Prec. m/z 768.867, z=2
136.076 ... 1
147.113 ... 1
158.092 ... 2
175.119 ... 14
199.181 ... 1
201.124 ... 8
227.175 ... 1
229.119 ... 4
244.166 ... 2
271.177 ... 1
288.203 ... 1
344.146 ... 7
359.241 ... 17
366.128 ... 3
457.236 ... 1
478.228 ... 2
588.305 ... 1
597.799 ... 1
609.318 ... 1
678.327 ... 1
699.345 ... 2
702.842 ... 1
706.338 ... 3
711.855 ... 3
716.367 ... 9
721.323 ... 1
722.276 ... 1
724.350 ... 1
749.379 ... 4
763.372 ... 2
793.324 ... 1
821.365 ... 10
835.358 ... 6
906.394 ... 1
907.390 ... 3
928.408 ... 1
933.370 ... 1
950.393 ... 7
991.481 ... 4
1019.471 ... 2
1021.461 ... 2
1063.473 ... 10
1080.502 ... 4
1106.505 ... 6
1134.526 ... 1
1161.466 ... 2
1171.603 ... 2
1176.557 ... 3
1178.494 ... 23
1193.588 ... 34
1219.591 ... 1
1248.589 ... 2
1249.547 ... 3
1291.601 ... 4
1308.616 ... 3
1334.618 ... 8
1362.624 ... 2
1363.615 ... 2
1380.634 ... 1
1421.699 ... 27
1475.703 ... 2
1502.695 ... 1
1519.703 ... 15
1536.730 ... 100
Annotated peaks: y(1)-17 158.092, y(1) 175.119, a(2) 201.124, b(2) 229.119, y(2)-17 271.177, y(2) 288.203, y(3) 359.241, b(3) 366.128, y(4)-17 457.236, int D(+21.98)ILN 478.228, y(5) 588.305, y(6)-17 699.345, y(12)-17^2+ 702.842, b(6) 706.338, y(6) 716.367, b(7) 821.365, y(8)-17 928.408, b(9) 1063.473, b(10)-17 1161.466, y(10) 1171.603, b(10) 1178.494, y(11)-17 1291.601, y(11) 1308.616, a(12) 1334.618, b(12) 1362.624, y(12) 1421.699, p 1536.730
Leading candidate: DIDILNDQNDALR plus a sodium ion in place of a proton (+21.982 Da), site not determined
Conf.: 90%
Protein: Uncharacterized protein (g.37650, A0A1B6GP07)

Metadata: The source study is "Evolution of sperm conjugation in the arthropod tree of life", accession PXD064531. Sample details: organism: Cuerna striata; material: spermatostyles (pooled from several males); extract: SDS-PAGE gel slice, in-gel tryptic digest; fraction: gel slice 2. Proteins were digested with trypsin. For these measurements the instrument was Orbitrap Fusion Lumos.